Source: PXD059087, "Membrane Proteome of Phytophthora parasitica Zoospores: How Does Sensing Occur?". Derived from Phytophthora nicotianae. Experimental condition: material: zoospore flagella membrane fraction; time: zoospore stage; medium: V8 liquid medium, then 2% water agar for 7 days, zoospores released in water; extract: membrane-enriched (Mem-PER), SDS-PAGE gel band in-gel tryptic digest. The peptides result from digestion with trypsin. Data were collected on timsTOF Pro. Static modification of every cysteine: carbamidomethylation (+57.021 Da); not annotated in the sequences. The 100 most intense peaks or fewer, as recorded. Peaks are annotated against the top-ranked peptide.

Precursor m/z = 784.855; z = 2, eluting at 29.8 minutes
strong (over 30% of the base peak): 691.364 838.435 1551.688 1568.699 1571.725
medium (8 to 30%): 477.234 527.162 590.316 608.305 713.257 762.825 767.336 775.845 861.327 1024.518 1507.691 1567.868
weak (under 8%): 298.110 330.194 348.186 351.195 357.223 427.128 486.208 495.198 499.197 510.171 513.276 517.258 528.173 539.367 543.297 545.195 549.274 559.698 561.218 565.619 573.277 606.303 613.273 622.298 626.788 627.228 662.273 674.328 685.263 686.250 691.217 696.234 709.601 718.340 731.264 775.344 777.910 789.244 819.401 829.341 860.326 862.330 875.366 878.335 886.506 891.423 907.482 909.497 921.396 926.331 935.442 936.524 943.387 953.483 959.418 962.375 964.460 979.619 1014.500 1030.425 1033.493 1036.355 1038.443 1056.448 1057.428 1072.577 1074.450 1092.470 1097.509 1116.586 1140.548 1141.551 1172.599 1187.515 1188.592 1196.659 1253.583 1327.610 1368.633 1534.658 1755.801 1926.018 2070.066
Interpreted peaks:
| m/z | ion |
|---|---|
| 348.186 | y3 +SNK |
| 477.234 | y4 +E |
| 590.316 | y5 +I |
| 691.364 | y6 +T |
| 838.435 | y7 +F |
| 1024.518 | y8 +W |
| 1253.583 | y10 +ND |
| 731.264 | b6 |
| 878.335 | b7 +F |
| 1092.470 | b9 +TI |
| 713.257 | b6-18 |
| 860.326 | b7-18 |
| 1074.450 | b9-18 |
| 775.845 | precursor-18(2+) |
| 1568.699 | precursor |
Call: EADNDWFTIESNK (99%)
Mods: none
Formula: C68H97N17O26
Calculated monoisotopic mass: 1567.6791 Da
Cleavages seen: 7 of 12
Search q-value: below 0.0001
Order not shown by the fragments: E1-D3, N4-D5, S11-K13